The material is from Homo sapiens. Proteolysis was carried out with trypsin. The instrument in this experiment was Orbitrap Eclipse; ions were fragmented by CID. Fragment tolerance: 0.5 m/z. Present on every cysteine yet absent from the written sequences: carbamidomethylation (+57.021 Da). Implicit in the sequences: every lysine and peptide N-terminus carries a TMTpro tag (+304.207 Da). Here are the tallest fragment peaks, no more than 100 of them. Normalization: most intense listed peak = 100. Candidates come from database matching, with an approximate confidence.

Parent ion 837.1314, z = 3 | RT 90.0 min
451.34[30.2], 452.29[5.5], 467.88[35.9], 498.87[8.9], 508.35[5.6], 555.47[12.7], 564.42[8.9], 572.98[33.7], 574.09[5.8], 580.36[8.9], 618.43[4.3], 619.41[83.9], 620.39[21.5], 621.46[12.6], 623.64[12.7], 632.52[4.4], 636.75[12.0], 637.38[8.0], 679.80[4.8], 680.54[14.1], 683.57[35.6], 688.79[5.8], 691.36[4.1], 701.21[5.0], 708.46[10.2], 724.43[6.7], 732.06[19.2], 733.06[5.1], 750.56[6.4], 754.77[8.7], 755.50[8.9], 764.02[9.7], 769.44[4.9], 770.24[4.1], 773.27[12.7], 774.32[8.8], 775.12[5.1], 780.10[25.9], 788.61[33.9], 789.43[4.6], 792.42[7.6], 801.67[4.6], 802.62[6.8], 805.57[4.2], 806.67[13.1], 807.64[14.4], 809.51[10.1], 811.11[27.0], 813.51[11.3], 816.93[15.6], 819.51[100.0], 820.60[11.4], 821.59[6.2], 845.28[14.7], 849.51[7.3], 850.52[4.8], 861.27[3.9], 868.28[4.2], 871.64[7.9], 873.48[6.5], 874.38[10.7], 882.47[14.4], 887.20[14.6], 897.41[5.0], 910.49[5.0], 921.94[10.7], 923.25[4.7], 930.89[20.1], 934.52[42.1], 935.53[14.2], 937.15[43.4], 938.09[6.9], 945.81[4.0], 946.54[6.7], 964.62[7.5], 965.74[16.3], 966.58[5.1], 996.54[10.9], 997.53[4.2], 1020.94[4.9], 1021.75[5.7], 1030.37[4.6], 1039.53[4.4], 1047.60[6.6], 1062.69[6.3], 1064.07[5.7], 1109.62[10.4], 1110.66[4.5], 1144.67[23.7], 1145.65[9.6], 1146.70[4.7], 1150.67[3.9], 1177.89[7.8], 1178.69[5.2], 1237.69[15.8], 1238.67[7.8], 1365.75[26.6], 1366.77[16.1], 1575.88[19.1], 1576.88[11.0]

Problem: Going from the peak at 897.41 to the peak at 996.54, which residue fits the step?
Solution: Between the peaks lies a gap of 99.13, matching valine (V), for which the residue mass is 99.07.

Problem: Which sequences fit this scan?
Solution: WFGSDVLQQPLPSMPAK
Assignment confidence: very high

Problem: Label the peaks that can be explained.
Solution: 451.34 (y1+), 452.29 (y1+ 13C), 467.88 (y6++), 555.47 (b7++), 572.98 (y8++), 619.41 (y3+), 636.75 (y9++), 683.57 (b9++), 732.06 (b10++), 750.56 (y4+), 788.61 (b11++), 819.51 (y5-H2O+), 820.60 (y5-H2O+ 13C), 897.41 (b5+), 934.52 (y6+), 935.53 (y6+ 13C), 996.54 (b6+), 997.53 (b6+ 13C), 1047.60 (y7+), 1109.62 (b7+), 1110.66 (b7+ 13C), 1144.67 (y8+), 1145.65 (y8+ 13C), 1237.69 (b8+), 1238.67 (b8+ 13C), 1365.75 (b9+), 1366.77 (b9+ 13C), 1575.88 (b11+), 1576.88 (b11+ 13C)

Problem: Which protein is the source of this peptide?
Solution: Eukaryotic translation initiation factor 4E transporter (EIF4ENIF1, Q9NRA8), residues 958 to 974.

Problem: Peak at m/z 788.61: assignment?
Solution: Identity of m/z 788.61: b11++ - the first 11 residues (WFGSDVLQQPL), charge 2+.